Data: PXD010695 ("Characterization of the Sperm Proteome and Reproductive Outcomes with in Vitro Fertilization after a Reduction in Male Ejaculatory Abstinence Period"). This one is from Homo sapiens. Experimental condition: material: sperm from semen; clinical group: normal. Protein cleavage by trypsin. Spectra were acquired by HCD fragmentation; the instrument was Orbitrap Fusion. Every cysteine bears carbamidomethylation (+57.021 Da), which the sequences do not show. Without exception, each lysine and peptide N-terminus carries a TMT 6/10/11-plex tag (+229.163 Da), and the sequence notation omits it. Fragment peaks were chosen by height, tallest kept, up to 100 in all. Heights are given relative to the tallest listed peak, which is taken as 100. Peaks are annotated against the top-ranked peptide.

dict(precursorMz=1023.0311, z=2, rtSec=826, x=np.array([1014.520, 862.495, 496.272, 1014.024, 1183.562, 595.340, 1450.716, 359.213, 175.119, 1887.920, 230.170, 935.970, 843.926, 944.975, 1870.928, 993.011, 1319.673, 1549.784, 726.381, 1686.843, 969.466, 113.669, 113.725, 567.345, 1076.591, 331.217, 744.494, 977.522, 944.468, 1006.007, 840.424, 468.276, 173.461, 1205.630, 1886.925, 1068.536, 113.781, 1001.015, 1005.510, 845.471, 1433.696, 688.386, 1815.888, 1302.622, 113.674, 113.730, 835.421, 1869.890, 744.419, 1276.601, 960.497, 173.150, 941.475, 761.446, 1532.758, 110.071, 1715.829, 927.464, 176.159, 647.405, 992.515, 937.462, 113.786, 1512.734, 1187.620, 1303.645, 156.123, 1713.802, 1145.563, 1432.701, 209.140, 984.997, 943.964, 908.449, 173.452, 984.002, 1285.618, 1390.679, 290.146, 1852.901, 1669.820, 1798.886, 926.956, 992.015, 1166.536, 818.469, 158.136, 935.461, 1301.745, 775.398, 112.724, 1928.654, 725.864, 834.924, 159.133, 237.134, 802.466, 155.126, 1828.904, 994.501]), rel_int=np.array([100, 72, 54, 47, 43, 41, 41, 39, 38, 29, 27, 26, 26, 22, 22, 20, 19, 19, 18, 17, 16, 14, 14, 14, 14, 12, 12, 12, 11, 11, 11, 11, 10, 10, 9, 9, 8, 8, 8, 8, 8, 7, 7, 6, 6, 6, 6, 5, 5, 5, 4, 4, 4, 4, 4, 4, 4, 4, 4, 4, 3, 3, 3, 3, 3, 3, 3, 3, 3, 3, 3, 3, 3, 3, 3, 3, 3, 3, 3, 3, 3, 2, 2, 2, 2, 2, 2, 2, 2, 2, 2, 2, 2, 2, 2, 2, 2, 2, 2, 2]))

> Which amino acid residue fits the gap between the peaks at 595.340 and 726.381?
With a residue mass of 131.040, methionine (M) matches the gap of 131.041.

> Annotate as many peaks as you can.
175.119	y1
290.146	y2
647.405	y3
761.446	y4
862.495	y5
977.522	y6
1076.591	y7
1205.630	y8
1319.673	y9
1450.716	y10
725.864	y10^2+
1549.784	y11
775.398	y11^2+
1686.843	y12
843.926	y12^2+
359.213	b1
496.272	b2
595.340	b3
726.381	b4
840.424	b5
969.466	b6
1068.536	b7
1183.562	b8
1870.928	b12
935.970	b12^2+
744.419	y4-NH3
845.471	y5-NH3
960.497	y6-NH3
1187.620	y8-H2O
1432.701	y10-H2O
1433.696	y10-NH3
1532.758	y11-NH3
1669.820	y12-NH3
834.924	y12-H2O^2+
1166.536	b8-NH3
927.464	b12-NH3^2+
331.217	a1
468.276	a2
567.345	a3
941.475	a6
1014.024	prec-H2O^2+
1014.520	prec-NH3^2+
209.140	int. HV-CO
237.134	int. HV
688.386	int. DTNK
110.071	immonium H
230.170	intact tag

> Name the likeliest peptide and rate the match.
EHVMNEVDTNKDR
Est. probability: 99%

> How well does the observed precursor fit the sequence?
Using the theoretical m/z of 1023.0279, one obtains an error of +3.1 ppm.

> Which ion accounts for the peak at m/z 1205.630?
Peak at m/z 1205.630, assigned y8: the last 8 residues (EVDTNKDR), charge 1+.